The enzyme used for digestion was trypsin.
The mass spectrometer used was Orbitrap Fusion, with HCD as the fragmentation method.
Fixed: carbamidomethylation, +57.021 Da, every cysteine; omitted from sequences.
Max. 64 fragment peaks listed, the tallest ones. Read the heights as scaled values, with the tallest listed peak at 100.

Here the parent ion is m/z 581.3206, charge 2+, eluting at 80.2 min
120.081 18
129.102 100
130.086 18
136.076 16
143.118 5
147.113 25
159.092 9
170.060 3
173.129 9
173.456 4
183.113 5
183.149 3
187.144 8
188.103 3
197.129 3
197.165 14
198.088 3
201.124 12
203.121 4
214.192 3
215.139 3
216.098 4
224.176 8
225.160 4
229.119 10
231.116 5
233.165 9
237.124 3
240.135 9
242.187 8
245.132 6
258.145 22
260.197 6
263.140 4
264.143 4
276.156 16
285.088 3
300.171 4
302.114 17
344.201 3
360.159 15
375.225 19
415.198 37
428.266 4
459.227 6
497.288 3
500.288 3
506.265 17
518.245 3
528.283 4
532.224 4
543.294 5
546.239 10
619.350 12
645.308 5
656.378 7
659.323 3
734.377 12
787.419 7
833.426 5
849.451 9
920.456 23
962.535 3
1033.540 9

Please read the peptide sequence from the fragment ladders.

The precursor appears at m/z 581.3206 with charge 2+; its neutral mass is 1160.627 Da.

y-ion ladder, read starting at the C-terminus, from H2O plus a proton (19.018):
y1 147.113: +128.095 = K
y2 276.156: +129.043 = E
y3 375.225: +99.069 = V
y4 506.265: +131.040 = M
y5 619.350: +113.085 = L/I
y6 734.377: +115.027 = D
y7 920.456: +186.079 = W
y8 1033.540: +113.084 = L/I
Remainder from the last y ion to MH+: 128.09 = K

b series, N-terminal end first, starting from the mass of a proton (1.007):
b2 242.187: +241.180 = a gap consistent with K + L/I
b3 428.266: +186.079 = W
b4 543.294: +115.028 = D
b5 656.378: +113.084 = L/I
b6 787.419: +131.041 = M
From: last b ion; to: whole peptide (MH+ - H2O); difference: 356.20 = an open gap

The matched sequence, KLWDIMVEK, has a theoretical mass of 1160.626 Da. Caveat: nothing in these steps tells L from I.

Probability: 99%
Peak identities: 147.11 (y1+) | 276.16 (y2+) | 375.23 (y3+) | 506.27 (y4+) | 619.35 (y5+) | 734.38 (y6+) | 920.46 (y7+) | 1033.54 (y8+) | 242.19 (b2+) | 428.27 (b3+) | 543.29 (b4+) | 656.38 (b5+) | 787.42 (b6+) | 129.10 (y1-H2O+) | 130.09 (y1-NH3+) | 258.15 (y2-H2O+) | 224.18 (b2-H2O+) | 225.16 (b2-NH3+) | 214.19 (a2+) | 344.20 (IMV internal) | 360.16 (DIM internal) | 415.20 (LWD internal) | 459.23 (DIMV internal) | 528.28 (LWDI internal) | 546.24 (WDIM internal) | 159.09 (W immonium)